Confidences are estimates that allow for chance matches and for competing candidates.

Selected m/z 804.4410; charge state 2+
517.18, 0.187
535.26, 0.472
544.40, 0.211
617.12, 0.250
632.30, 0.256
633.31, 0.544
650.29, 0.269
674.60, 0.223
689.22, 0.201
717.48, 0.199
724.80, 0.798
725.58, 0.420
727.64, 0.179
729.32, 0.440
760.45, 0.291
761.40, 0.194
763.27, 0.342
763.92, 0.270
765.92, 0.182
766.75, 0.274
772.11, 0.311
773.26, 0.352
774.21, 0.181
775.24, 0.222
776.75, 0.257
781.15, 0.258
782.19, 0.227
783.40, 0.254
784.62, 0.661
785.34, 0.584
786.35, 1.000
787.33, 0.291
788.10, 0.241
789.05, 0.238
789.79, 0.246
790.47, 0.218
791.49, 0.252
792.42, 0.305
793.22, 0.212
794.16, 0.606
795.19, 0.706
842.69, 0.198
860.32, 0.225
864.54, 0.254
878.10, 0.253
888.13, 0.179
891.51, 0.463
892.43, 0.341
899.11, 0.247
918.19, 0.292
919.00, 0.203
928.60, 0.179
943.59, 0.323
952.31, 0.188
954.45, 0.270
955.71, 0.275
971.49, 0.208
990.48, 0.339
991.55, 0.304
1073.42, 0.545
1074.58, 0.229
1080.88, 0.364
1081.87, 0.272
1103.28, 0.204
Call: FIDELVKIDFPGSK (firm, 99%)
PTMs: none | Molecular formula: C76H118N16O22 | Calculated monoisotopic mass: 1606.8607 Da | Explained intensity: 20% | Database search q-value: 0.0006 | Protein: Plasma membrane-associated cation-binding protein 1 (KIW84_014233, A0A9D5BM68) | Taxon: Pisum sativum | Stretches of unproven order: F1-L5, F10-K14
Assignments:
mz,ion
517.18,y5-H2O
535.26,y5
650.29,y6
717.48,b6
763.27,y7
795.19,parent-H2O^2
891.51,y8
892.43,y8 13C
990.48,y9
1073.42,b9
1074.58,b9 13C

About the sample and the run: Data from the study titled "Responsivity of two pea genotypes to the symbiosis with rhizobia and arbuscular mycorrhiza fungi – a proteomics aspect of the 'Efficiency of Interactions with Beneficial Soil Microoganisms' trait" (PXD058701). Source organism: Lathyrus oleraceus. Sample conditions: strain: k-3358 (low responsive); material: root; treatment: Rhizobium leguminosarum bv. viciae RCAM 1026 + arbuscular mycorrhizal fungi; time: 4 weeks growth; medium: non-sterile soil. The peptides result from digestion with trypsin. These are CID spectra acquired on LTQ Orbitrap. Fragments were measured at unit resolution, so match them within 0.5 m/z.